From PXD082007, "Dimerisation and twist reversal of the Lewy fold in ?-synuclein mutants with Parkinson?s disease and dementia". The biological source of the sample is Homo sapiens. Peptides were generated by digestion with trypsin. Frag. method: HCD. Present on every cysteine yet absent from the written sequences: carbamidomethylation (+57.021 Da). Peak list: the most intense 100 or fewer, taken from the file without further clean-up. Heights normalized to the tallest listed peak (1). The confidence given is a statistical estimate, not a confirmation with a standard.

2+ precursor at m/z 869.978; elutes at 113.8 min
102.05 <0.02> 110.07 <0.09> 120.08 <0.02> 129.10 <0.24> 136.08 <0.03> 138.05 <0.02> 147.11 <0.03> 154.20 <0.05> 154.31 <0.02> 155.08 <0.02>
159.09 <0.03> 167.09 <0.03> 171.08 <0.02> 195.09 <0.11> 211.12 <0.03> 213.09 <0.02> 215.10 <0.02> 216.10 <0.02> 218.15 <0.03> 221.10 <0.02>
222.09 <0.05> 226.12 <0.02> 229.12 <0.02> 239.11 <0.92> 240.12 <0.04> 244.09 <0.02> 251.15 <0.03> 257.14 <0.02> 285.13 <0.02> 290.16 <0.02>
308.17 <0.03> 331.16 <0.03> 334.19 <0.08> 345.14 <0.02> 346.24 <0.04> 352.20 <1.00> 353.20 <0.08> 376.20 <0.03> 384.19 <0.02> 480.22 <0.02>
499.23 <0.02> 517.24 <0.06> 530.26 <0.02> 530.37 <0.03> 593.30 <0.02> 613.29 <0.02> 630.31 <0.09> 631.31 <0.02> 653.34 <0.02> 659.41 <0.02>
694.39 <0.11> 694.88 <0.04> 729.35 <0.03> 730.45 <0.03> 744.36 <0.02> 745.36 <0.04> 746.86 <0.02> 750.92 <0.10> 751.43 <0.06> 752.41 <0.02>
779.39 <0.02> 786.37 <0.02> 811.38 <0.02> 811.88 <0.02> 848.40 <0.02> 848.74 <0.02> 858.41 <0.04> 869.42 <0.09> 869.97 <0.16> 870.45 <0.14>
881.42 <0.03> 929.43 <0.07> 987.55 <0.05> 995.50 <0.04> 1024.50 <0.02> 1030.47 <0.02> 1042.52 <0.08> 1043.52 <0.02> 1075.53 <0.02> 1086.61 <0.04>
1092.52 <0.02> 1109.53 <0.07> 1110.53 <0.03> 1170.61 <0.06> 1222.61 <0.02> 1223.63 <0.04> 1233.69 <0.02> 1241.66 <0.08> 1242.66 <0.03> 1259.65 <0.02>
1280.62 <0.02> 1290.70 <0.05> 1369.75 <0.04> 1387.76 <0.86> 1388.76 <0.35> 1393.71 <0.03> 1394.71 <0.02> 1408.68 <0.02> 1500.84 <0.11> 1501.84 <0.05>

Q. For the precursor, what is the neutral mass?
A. M = (m/z − 1.00728) × 2 = 1737.941 Da.

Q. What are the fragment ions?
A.
mz,ion
147.11,y1+
218.15,y2+
346.24,y3+
530.37,y5+
659.41,y6+
730.45,y7+
987.55,y9+
1086.61,y10+
1233.69,y11+
1290.70,y12+
1387.76,y13+
694.39,y13++
1500.84,y14+
750.92,y14++
239.11,b2+
352.20,b3+
653.34,b6+
752.41,b7+
1280.62,b12+
1393.71,b13+
129.10,y1-H2O+
1369.75,y13-H2O+
221.10,b2-H2O+
334.19,b3-H2O+
211.12,a2+
155.08,PG internal
229.12,VE internal
251.15,HL internal
530.26,PGFVE internal
102.05,imm. E
110.07,imm. H
120.08,imm. F
240.12,b2+ M+1
353.20,b3+ M+1
694.88,y13++ M+1
1388.76,y13+ M+1
1394.71,b13+ M+1
1501.84,y14+ M+1

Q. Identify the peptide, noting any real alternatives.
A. THLPGFVEQAEALKAK
Confidence: 0.99

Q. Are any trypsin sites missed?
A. missed=1; after K14.